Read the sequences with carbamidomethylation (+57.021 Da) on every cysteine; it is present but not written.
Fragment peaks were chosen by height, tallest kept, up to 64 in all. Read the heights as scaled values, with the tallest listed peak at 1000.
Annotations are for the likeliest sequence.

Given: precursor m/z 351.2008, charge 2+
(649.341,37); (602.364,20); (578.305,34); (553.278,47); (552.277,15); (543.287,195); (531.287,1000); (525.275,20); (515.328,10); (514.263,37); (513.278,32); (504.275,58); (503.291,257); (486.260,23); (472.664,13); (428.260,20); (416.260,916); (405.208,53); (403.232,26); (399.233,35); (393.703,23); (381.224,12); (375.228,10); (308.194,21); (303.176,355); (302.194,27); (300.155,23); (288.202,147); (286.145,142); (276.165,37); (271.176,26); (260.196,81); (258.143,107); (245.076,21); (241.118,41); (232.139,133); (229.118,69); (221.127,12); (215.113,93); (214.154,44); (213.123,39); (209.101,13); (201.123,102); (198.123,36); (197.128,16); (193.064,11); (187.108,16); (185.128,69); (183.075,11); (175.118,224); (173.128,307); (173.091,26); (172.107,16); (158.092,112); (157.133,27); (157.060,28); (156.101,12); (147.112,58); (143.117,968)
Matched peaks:
158.092  y1-NH3+
175.118  y1+
201.123  a2+
229.118  b2+
258.143  a3+
271.176  y2-NH3+
288.202  y2+
399.233  y4-NH3+
416.260  y4+
Call: EVGAGIR (toss-up)

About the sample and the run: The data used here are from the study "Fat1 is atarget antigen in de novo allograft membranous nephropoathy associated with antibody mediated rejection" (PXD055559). Source organism: Homo sapiens. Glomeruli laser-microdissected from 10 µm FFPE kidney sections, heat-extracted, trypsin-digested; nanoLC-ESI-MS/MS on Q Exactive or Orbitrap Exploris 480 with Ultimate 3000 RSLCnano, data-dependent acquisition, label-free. Sample details: material: kidney allograft glomeruli (laser-microdissected, FFPE). Proteins were subjected to digestion with trypsin.